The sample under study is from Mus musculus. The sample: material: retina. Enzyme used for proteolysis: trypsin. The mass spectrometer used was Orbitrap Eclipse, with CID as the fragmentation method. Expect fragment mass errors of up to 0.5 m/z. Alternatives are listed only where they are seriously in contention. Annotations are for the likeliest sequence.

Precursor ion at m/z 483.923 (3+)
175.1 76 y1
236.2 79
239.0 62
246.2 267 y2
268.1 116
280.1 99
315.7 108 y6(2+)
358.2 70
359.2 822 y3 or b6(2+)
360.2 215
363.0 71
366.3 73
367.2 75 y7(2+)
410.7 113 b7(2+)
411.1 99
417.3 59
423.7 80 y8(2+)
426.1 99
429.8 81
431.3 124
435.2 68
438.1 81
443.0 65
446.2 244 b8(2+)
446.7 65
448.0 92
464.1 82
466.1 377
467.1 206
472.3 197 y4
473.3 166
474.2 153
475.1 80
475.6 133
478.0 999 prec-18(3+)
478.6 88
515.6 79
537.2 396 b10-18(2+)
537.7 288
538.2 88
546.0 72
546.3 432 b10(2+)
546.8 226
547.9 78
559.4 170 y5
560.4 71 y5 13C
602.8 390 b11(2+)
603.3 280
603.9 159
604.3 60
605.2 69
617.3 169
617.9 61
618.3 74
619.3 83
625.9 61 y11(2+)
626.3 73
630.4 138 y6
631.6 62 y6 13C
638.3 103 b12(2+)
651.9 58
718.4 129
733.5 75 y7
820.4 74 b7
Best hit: AQFEQLCASLLAR (firm, 99%)
Modifications: none
Chemical formula: C63H104N18O19S
Matched intensity: 50%
Bond coverage: 9 of 12
Species: Mus musculus
Stretches of unproven order: A1-Q2, F3-Q5